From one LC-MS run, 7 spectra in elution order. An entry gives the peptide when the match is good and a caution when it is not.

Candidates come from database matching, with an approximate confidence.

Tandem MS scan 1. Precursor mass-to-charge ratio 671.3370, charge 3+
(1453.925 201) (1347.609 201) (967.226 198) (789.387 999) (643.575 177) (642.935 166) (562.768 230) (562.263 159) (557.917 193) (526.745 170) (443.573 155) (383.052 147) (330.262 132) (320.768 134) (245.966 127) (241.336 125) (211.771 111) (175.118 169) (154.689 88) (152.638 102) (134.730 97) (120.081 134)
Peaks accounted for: 120.081: imm. F | 175.118: y1 | 526.745: b9^2 | 562.263: b10^2 | 562.768: b10^2+i | 789.387: y7
First choice: FAAQHRDPEAVPVSEAMR as its M+1 isotope (prob. 60%); or something unlisted (prob. 40%)

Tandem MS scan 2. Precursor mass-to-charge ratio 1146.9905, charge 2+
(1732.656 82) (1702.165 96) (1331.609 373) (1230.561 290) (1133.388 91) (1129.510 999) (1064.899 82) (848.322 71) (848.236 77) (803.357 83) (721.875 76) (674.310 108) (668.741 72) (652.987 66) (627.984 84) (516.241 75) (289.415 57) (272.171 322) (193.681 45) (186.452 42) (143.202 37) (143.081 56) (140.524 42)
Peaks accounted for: 143.081: b2 | 272.171: y2 | 516.241: y4 | 674.310: y6 | 803.357: y7 | 1129.510: y11 | 1230.561: y12 | 1331.609: y13
First choice: AAATDDATDETTPASAESADEPR as its M+1 isotope (prob. 90%)
Elemental formula: C90H142N26O44; Intensity explained: 69%

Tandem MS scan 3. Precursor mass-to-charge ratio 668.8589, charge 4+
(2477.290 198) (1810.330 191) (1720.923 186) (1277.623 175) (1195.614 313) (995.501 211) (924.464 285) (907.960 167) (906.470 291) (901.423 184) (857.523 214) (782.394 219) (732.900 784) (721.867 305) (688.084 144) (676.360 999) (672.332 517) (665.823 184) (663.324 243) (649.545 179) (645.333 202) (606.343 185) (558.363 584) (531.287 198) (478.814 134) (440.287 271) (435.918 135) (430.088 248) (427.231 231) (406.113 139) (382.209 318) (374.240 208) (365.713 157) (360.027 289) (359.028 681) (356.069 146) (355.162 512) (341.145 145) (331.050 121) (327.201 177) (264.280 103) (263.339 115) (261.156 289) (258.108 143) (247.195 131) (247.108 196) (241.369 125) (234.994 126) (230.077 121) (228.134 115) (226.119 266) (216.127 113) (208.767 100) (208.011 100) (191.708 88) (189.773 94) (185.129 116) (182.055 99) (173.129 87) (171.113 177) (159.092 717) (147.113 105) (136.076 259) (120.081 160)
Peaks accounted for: 147.113: y1 | 159.092: imm. W | 261.156: y2 | 355.162: internal PQE | 374.240: y3 | 558.363: y5 | 606.343: y10^2 | 672.332: b13-H2O^2 | 721.867: b14-H2O^2 | 857.523: y7
First choice: IPNTHLVMHGSSSVPQEWLAIINK as its M+1 isotope (prob. 90%)
Elemental formula: C120H191N33O34S; Intensity explained: 24%

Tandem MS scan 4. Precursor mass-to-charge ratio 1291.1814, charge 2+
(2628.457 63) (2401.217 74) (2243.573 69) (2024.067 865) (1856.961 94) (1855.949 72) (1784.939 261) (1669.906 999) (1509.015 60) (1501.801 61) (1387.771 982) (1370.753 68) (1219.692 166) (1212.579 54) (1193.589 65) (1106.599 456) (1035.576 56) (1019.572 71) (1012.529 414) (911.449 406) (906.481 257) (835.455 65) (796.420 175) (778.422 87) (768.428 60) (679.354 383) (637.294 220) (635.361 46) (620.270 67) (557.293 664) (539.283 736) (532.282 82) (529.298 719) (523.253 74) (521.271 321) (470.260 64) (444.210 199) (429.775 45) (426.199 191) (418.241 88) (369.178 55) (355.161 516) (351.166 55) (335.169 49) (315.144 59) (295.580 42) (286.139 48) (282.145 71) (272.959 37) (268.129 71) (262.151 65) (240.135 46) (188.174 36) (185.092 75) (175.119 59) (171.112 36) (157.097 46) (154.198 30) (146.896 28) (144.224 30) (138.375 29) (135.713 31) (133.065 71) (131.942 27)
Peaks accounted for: 157.097: a2 | 171.112: internal GL | 175.119: y1 | 185.092: b2 | 240.135: internal PAA | 262.151: y2 | 268.129: b3-H2O | 286.139: b3 | 355.161: internal PAAD | 369.178: b4-H2O | 418.241: y4 | 426.199: b5-H2O | 444.210: b5 | 470.260: internal PTTGL | 523.253: internal PAADPA | 529.298: a6 | 532.282: y5 | 539.283: b6-H2O | 557.293: b6 | 679.354: y6 | 768.428: a9 | 778.422: y7 | 796.420: b9 | 835.455: y16^2 | 906.481: y8 | 911.449: b10 | 1012.529: y20^2 | 1019.572: y9 | 1106.599: y10 | 1193.589: b13 | 1370.753: y13-NH3 | 1387.771: y13 | 1501.801: y14 | 1669.906: y16 | 1784.939: y17 | 2024.067: y20
First choice: SPTTGLPAADPANPALSIQVFNGVSR as its M+1 isotope (prob. 99%)
Elemental formula: C113H182N32O37; Intensity explained: 83%

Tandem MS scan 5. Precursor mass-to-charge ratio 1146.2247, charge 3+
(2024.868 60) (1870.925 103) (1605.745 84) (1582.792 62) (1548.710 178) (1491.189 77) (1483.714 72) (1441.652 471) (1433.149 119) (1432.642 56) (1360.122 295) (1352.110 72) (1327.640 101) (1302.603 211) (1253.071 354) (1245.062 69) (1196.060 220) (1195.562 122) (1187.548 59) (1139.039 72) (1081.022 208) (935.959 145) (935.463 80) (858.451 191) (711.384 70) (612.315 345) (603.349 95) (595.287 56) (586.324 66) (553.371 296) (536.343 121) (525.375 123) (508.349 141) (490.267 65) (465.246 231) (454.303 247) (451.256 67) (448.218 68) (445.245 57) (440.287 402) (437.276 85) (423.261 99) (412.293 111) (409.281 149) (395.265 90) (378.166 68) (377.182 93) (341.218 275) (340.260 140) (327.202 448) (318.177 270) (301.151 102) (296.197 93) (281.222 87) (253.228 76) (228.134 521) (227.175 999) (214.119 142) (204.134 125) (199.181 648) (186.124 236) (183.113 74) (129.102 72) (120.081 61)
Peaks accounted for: 120.081: imm. F | 129.102: y1-H2O | 186.124: y2-H2O | 199.181: a2 | 204.134: y2 | 214.119: internal NV | 227.175: b2 | 228.134: internal IN | 301.151: y3-NH3 | 318.177: y3 | 327.202: internal INV | 340.260: b3 | 341.218: internal LIN | 377.182: internal NVY | 378.166: internal VYD | 437.276: b4-NH3 | 440.287: internal LINV | 448.218: y4-NH3 | 454.303: b4 | 465.246: y4 | 490.267: internal INVY | 525.375: a5 | 536.343: b5-NH3 | 553.371: b5 | 595.287: y5-NH3 | 612.315: y5 | 711.384: y6 | 858.451: y7 | 935.463: y16^2 | 935.959: y16^2+i | 1081.022: y18^2 | 1195.562: y20^2 | 1196.060: y20^2+i | 1253.071: y21^2 | 1302.603: y22^2 | 1327.640: y11 | 1360.122: y23^2 | 1432.642: y24-H2O^2 | 1433.149: y24-NH3^2 | 1441.652: y24^2 | 1491.189: y25^2 | 1548.710: b13-NH3 | 1582.792: y13 | 1605.745: b14-NH3
First choice: LLINVYDVDNDYQGTEVRPEQDFVFFNGK as its M+2 isotope (prob. 99%)
Elemental formula: C156H228N38O50; Intensity explained: 84%

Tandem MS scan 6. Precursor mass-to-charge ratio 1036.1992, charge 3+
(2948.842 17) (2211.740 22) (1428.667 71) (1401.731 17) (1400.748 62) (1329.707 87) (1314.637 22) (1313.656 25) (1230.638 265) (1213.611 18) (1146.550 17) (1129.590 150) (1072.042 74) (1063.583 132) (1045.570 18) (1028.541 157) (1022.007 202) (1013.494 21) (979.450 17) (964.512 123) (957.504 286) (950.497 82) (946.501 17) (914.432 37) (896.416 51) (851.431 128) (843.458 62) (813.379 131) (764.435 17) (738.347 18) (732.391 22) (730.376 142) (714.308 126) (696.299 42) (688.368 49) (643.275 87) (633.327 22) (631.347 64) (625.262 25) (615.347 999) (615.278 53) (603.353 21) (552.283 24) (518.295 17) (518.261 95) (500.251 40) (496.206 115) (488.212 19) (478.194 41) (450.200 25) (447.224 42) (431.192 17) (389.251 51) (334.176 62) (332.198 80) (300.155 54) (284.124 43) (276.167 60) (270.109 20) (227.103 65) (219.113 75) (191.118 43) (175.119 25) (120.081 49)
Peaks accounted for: 120.081: imm. F | 175.119: y1 | 191.118: a2 | 219.113: b2 | 227.103: internal PE | 270.109: internal GPD | 276.167: y2 | 284.124: internal PEG | 300.155: internal LAD | 332.198: b3 | 334.176: internal IGY | 389.251: y3 | 431.192: internal PDFA | 447.224: internal FLAD | 496.206: internal PEGPD | 500.251: b5-H2O | 518.261: b5 | 518.295: y4 | 603.353: a6 | 615.347: y5 | 631.347: b6 | 643.275: internal PEGPDF | 688.368: b7 | 730.376: y6 | 843.458: y7 | 851.431: b8 | 946.501: b9-H2O | 957.504: y8 | 964.512: b9 | 1013.494: y19-NH3^2 | 1022.007: y19^2 | 1028.541: y9 | 1045.570: b10-H2O | 1063.583: b10 | 1129.590: y10 | 1213.611: y11-NH3 | 1230.638: y11 | 1329.707: y12 | 1400.748: y13
First choice: AFLADIGYLVPEGPDFAVTTANLDPEITR as its M+1 isotope (prob. 98%)
Elemental formula: C142H217N33O45; Intensity explained: 80%

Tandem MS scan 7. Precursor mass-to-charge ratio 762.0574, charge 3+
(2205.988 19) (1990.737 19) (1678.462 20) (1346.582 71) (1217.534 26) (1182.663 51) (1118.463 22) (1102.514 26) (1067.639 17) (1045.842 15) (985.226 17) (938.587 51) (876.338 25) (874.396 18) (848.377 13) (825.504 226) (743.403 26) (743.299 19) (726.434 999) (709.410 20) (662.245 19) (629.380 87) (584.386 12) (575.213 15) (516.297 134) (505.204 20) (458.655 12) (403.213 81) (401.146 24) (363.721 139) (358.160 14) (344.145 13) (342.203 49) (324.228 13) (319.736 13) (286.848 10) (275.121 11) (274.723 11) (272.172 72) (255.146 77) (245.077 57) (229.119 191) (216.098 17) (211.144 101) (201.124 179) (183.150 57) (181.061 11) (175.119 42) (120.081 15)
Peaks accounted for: 175.119: y1 | 183.150: internal PL-CO | 201.124: a2 | 211.144: internal PL | 216.098: internal SQ | 229.119: b2 | 245.077: internal DE | 255.146: y2-NH3 | 272.172: y2 | 324.228: internal PLI | 342.203: b3 | 344.145: internal EVD | 358.160: internal DEI | 363.721: y6^2 | 403.213: y3 | 516.297: y4 | 629.380: y5 | 709.410: y6-NH3 | 726.434: y6 | 825.504: y7 | 874.396: b8 | 938.587: y8 | 1067.639: y9 | 1102.514: b10 | 1182.663: y10 | 1217.534: b11 | 1346.582: b12
First choice: DLISQN(-nh3)GYEVDEIVPLIMPR (prob. 45%); or DLISQ(-nh3)NGYEVDEIVPLIMPR (prob. 30%); or something unlisted (prob. 25%)
Too few site-determining ions to place the modification firmly.

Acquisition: Source organism: Candidatus Thiodictyon syntrophicum str. Cad16. Recorded for this sample: strain: Cad16T; genome: GCA_002813775.1; material: cells from in situ dialysis bag culture; medium: autotrophic Pfennig's medium II; setting: Lake Cadagno chemocline, in situ. The peptides come from proteins digested with trypsin. Which instrument and fragmentation? Q Exactive and HCD.